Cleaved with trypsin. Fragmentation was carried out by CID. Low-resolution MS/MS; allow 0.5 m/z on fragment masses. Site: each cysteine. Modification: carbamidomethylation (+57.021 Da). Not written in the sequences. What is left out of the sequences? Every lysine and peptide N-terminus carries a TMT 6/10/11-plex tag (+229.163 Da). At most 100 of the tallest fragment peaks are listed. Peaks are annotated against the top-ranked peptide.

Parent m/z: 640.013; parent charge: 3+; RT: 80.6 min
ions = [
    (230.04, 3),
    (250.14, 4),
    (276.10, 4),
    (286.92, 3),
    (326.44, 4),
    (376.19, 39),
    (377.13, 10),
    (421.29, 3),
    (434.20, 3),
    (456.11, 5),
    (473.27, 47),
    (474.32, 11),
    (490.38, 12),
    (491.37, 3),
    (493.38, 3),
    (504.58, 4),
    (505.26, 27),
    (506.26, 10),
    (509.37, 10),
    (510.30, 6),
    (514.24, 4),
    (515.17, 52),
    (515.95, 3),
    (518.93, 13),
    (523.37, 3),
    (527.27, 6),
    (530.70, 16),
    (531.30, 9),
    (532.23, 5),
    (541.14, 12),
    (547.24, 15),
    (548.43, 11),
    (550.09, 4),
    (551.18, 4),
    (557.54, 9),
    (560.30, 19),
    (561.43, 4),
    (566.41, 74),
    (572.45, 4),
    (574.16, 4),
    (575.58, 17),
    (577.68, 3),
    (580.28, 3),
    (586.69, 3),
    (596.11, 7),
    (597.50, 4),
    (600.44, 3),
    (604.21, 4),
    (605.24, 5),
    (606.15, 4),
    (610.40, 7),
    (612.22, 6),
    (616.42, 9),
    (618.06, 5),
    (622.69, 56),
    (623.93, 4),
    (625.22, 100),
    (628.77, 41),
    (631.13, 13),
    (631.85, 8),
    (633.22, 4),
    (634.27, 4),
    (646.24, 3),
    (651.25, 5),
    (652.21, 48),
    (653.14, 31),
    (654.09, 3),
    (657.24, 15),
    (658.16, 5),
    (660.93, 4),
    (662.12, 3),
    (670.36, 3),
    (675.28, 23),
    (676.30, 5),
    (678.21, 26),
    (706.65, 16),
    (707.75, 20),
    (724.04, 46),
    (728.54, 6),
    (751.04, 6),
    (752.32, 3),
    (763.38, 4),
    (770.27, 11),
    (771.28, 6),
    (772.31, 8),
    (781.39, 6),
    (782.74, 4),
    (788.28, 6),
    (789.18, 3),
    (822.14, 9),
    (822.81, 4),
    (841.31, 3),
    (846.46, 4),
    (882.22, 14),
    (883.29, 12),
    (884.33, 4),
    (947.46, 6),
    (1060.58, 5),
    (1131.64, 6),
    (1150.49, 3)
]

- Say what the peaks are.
  376.19 (y1), 505.26 (y2), 652.21 (y3), 518.93 (y7++), 781.39 (b4), 882.22 (b5), 490.38 (b6++), 541.14 (b7++), 707.75 (b10++), 772.31 (b11++), 560.30 (y8-H2O++), 506.26 (y2 iso1)

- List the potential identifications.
  FCLMTPTSVFEK
Estimated confidence: 99%

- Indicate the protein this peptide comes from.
  Kelch-like protein 15 (KLHL15, Q96M94), residues 224 to 235.

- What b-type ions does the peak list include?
  b4, b5, b6, b7, b10 and b11.

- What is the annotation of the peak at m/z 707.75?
  The peak at m/z 707.75 is b10++: the first 10 residues (FCLMTPTSVF), charge 2+.

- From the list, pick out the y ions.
  y1, y2, y3 and y7.